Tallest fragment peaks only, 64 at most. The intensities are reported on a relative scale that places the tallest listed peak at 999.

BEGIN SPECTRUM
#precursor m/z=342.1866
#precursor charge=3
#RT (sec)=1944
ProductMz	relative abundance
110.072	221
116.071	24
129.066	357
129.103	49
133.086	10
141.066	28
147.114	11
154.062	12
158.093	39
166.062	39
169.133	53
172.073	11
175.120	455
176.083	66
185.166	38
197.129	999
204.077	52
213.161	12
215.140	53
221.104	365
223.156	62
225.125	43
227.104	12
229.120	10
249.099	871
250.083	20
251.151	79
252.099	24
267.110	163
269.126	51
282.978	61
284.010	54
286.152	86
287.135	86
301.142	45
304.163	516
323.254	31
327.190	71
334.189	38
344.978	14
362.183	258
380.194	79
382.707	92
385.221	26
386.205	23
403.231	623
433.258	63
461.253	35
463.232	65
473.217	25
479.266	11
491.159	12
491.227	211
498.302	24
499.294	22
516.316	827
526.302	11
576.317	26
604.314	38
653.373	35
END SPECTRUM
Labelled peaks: 249.099 EH-H2O internal, 516.316 y4, 403.231 y3, 304.163 y2, 175.120 y1, 362.183 IEH-H2O internal, 110.072 imm. H, 491.227 b4-H2O, 267.110 EH internal, 382.707 y6-H2O^2+, 286.152 y2-H2O, 287.135 y2-NH3, 251.151 HL internal, 380.194 IEH internal, 327.190 y5^2+, 223.156 HL-CO internal, 215.140 a2, 225.125 b2-H2O, 158.093 y1-NH3, 604.314 b5-H2O, 185.166 LV-CO internal, 653.373 y5, 385.221 y3-H2O, 498.302 y4-H2O, 386.205 y3-NH3, 499.294 y4-NH3, 213.161 LV internal, 479.266 EHLV internal, 229.120 VE internal
Candidates:
#1 EIEHLVER	99%
PTMs: none; Molecular formula: C44H73N13O15; Mass error: +3.0 ppm; Backbone bonds with an ion: 5 of 7; Protein's organism: Homo sapiens; Observed mass: 1023.538 Da; Order not shown by the fragments: E1-E3

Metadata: Sample from Homo sapiens. enzyme=trypsin. Fragmentation: HCD.